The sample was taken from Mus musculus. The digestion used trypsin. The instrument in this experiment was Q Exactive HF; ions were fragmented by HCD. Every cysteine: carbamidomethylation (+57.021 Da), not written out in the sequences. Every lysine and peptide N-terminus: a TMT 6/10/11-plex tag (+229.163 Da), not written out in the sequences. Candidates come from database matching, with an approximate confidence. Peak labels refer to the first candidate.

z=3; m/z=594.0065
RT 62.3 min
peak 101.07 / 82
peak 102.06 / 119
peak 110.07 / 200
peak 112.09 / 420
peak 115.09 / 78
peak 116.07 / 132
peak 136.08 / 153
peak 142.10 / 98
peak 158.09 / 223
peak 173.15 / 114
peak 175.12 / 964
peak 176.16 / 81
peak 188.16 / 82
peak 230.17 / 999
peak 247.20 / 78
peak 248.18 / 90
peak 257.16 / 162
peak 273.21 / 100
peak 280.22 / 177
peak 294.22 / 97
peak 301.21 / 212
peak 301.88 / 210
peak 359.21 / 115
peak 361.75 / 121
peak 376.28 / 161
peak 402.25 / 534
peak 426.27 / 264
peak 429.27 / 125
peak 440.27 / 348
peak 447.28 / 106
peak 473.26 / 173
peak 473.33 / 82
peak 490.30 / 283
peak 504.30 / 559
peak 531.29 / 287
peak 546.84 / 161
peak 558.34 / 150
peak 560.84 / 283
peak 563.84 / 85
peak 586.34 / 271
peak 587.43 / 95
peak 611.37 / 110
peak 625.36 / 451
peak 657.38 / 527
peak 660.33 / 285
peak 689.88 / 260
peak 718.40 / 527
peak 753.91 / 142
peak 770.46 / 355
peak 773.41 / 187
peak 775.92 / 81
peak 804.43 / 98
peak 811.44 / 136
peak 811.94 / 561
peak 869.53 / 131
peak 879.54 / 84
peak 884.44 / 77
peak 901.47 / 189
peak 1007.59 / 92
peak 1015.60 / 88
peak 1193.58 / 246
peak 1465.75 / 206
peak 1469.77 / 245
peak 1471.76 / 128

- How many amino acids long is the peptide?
  11 residues.

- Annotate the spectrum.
  175.12 = y(1), 402.25 = y(4), 531.29 = y(5), 660.33 = y(6), 773.41 = y(7), 901.47 = y(8), 1193.58 = y(10), 587.43 = b(1), 294.22 = b(1)²⁺, 879.54 = b(3), 440.27 = b(3)²⁺, 1007.59 = b(4), 504.30 = b(4)²⁺, 560.84 = b(5)²⁺, 625.36 = b(6)²⁺, 689.88 = b(7)²⁺, 718.40 = b(8)²⁺, 753.91 = b(9)²⁺, 158.09 = y(1)-NH3, 257.16 = y(2)-NH3, 884.44 = y(8)-NH3, 101.07 = imm(Q), 102.06 = imm(E), 112.09 = imm(R-NH3), 136.08 = imm(Y), 230.17 = intact tag

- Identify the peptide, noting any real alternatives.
  KYEQIEEGAVR [0.99]